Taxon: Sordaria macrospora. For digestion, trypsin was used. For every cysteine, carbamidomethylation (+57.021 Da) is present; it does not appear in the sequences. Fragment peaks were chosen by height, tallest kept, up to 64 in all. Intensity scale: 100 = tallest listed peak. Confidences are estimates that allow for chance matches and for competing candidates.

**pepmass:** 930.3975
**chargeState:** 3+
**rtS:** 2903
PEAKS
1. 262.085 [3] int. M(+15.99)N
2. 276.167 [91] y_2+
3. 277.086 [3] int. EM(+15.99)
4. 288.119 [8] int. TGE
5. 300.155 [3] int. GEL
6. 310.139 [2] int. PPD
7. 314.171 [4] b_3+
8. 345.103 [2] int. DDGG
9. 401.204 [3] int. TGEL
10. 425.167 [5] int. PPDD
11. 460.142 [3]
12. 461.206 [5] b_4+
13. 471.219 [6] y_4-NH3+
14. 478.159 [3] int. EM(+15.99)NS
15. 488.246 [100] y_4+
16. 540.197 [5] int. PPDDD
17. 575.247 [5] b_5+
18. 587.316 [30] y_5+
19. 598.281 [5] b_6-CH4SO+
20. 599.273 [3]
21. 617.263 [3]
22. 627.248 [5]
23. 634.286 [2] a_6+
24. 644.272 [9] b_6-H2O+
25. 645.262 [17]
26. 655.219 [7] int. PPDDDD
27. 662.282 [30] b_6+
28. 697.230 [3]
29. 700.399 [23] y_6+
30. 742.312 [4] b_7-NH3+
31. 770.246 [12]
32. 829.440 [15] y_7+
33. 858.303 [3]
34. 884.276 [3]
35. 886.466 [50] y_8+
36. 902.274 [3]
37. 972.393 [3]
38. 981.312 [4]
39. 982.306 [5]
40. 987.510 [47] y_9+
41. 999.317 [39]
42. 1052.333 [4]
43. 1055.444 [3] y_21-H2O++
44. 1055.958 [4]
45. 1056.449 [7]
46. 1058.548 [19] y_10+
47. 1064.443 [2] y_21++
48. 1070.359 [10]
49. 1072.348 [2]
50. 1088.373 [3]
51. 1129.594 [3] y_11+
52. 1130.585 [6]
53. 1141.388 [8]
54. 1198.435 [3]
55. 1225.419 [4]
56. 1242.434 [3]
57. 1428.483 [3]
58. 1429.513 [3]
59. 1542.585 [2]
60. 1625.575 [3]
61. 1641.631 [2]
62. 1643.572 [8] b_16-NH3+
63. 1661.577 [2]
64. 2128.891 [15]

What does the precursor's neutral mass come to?
With 1.00728 as the proton mass, (m/z − 1.00728) × 3 = 2788.171 Da.

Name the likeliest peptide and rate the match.
LAEM(+15.99)NSPPDDDDDGGDAATGELVPDTR
Match confidence: almost certain
Close rivals: none found

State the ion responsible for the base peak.
The identity of the m/z 488.246 peak is y_4+: the last 4 residues (PDTR), charge 1+.

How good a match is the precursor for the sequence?
Calculated m/z 930.3945 implies an error of +3.2 ppm.